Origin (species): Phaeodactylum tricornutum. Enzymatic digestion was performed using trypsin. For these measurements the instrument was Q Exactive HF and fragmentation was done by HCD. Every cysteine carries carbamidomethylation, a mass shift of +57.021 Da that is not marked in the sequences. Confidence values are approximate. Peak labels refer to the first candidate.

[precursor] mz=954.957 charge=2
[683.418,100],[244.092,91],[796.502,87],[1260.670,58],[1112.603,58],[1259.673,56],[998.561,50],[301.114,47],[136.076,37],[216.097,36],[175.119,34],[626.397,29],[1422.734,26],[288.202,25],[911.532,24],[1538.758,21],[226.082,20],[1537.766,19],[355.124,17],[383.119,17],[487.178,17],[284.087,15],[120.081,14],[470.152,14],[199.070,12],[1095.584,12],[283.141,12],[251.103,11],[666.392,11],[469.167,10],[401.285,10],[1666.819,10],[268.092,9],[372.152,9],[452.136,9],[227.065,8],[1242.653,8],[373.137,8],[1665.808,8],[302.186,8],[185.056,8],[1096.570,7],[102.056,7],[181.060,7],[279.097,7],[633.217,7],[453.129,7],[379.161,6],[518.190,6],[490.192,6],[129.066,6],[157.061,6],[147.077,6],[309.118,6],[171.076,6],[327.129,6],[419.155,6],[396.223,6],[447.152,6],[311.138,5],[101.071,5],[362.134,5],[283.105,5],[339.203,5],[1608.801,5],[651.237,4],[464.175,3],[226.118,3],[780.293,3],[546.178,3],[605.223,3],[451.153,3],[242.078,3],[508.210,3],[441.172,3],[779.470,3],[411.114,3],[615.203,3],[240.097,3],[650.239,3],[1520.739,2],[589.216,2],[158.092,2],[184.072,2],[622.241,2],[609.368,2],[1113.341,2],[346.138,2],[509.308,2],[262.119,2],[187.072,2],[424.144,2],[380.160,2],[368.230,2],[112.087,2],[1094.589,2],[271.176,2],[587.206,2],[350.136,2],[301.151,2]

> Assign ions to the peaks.
y6 683.42
b2 244.09
y7 796.50
y11 M+1 1260.67
y10 1112.60
y11 1259.67
y9 998.56
b3 301.11
imm Y 136.08
a2 216.10
y1 175.12
y5 626.40
y12 1422.73
y2 288.20
y8 911.53
y13 M+1 1538.76
b2-H2O 226.08
y13 1537.77
b4-NH3 355.12
b5 487.18
b3-NH3 284.09
imm F 120.08
b5-NH3 470.15
y10-NH3 1095.58
internal-GPQ 283.14
internal-DY-CO 251.10
y6-NH3 666.39
b5-H2O 469.17
y3 401.29
y15 M+1 1666.82
b4 372.15
b2-NH3 227.07
y11-NH3 1242.65
internal-EGAD 373.14
y15 1665.81
imm E 102.06
internal-DY 279.10
b6-NH3 633.22
internal-GA 129.07
internal-IGPQ 396.22
internal-YF 311.14
imm Q 101.07
b3-H2O 283.11
internal-PQI 339.20
y14 1608.80
internal-FNSD 464.18
internal-PQ 226.12
y7-NH3 779.47
b6 650.24
y13-NH3 1520.74
y1-NH3 158.09
a6 622.24
y5-NH3 609.37
internal-FN 262.12
internal-EG 187.07
imm R-NH3 112.09
y10-H2O 1094.59
y2-NH3 271.18
internal-ADY 350.14

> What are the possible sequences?
NEGADYFNSDIGPQILR
How sure: firm
Close rivals: none close

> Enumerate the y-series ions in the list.
y1, y2, y3, y5, y6, y7, y8, y9, y10, y11, y12, y13, y14 and y15.

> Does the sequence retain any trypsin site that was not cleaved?
Missed cleavages: none.